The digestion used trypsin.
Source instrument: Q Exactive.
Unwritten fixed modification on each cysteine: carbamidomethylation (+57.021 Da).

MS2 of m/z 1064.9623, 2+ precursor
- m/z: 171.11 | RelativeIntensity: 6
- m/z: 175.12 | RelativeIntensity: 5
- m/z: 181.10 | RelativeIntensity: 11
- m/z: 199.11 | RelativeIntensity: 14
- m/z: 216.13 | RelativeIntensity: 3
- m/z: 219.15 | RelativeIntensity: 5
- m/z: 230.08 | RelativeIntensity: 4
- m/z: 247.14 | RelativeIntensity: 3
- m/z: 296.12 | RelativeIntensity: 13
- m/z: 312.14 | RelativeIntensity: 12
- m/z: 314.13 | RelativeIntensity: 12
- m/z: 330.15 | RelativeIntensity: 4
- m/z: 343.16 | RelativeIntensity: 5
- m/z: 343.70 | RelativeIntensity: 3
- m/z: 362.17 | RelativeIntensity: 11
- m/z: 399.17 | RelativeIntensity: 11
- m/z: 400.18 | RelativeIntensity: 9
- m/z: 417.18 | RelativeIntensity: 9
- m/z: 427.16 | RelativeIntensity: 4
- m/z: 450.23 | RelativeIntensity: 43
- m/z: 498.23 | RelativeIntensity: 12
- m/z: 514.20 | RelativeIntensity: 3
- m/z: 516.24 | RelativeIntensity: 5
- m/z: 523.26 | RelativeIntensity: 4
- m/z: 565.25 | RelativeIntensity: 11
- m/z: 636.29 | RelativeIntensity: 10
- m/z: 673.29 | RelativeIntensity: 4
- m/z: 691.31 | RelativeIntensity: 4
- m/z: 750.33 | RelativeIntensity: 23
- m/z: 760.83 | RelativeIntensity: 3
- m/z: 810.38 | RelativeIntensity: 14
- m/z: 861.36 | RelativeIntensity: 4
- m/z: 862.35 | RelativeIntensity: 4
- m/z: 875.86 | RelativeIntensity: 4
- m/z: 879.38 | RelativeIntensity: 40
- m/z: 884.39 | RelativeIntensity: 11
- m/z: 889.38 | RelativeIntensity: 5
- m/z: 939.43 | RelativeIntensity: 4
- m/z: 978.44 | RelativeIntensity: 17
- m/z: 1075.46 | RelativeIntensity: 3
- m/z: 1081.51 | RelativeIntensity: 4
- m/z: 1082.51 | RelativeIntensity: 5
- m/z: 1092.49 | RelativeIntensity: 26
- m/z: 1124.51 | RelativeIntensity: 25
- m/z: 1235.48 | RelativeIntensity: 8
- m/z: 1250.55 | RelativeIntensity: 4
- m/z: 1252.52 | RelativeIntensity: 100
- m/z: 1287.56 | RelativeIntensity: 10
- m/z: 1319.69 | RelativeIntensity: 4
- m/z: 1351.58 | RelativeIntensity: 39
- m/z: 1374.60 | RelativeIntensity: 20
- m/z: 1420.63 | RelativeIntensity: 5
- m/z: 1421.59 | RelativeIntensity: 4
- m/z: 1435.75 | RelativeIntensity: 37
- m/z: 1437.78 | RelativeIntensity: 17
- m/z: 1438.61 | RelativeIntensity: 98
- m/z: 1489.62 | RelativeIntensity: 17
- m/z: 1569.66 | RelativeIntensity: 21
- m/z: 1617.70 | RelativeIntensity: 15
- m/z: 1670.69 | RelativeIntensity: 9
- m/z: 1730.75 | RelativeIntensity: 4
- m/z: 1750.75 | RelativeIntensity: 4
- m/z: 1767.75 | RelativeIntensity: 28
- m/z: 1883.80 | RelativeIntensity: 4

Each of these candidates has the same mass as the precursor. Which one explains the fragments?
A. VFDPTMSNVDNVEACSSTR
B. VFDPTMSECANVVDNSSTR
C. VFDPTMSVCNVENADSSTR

Which one? C, VFDPTMSVCNVENADSSTR. Count the b and y ions that match: 11 for A, 12 for B and 19 for C.

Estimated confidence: secure
Ions assigned: 175.12 is y1, 450.23 is y4, 565.25 is y5, 636.29 is y6, 750.33 is y7, 879.38 is y8, 978.44 is y9, 1092.49 is y10, 1252.52 is y11, 1351.58 is y12, 1438.61 is y13, 1569.66 is y14, 1670.69 is y15, 1767.75 is y16, 884.39 is y16++, 247.14 is b2, 362.17 is b3, 691.31 is b6, 1250.55 is b11, 861.36 is y8-H2O, 862.35 is y8-NH3, 1075.46 is y10-NH3, 1235.48 is y11-NH3, 1421.59 is y13-NH3, 875.86 is y16-NH3++, 673.29 is b6-H2O, 219.15 is a2, 171.11 is internal PT-CO, 181.10 is internal PT-H2O, 199.11 is internal PT, 296.12 is internal DPT-H2O, 312.14 is internal PTM-H2O, 314.13 is internal DPT, 330.15 is internal PTM, 343.16 is internal NVE, 417.18 is internal PTMS, 516.24 is internal PTMSV